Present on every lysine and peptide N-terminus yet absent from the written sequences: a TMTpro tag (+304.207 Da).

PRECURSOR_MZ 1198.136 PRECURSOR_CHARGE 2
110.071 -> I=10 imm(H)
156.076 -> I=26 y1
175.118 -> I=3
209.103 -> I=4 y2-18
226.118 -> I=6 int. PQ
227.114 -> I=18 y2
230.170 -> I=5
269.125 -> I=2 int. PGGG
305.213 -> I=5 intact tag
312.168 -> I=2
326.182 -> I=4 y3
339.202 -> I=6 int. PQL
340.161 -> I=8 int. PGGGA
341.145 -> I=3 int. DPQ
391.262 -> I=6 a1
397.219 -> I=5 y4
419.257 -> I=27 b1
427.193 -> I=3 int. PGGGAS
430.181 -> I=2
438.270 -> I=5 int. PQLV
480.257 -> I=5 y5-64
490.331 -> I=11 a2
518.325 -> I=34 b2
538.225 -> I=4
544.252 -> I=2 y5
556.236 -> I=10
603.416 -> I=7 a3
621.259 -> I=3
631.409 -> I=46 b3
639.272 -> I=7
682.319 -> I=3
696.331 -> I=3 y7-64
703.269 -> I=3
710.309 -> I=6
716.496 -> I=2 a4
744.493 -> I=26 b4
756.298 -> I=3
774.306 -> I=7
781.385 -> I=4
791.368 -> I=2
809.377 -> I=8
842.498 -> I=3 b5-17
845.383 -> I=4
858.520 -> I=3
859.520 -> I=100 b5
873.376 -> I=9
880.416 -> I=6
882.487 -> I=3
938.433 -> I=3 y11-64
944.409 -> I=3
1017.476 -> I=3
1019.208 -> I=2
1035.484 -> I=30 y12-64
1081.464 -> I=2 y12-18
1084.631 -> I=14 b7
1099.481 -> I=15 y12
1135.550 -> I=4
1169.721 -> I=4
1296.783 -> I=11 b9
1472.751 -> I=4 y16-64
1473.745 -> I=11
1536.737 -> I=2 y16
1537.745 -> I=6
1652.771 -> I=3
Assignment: NVLLDPQLVPGGGASEM[Oxidation]AVAH
Probability: 75%
Next best: NVLLDPQLVP[Oxidation]GGGASEMAVAH - 25%
Positional isomers that this scan does not fully resolve.
Organism: Mus musculus

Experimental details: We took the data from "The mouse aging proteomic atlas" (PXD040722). The sample was taken from Mus musculus. Sample conditions: strain: C57BL/6J; genotype: wild type; mixed in run: ages 6, 15, 24 and 30 months. The protein sample was treated with trypsin for digestion. The spectra were recorded on Orbitrap Fusion Lumos.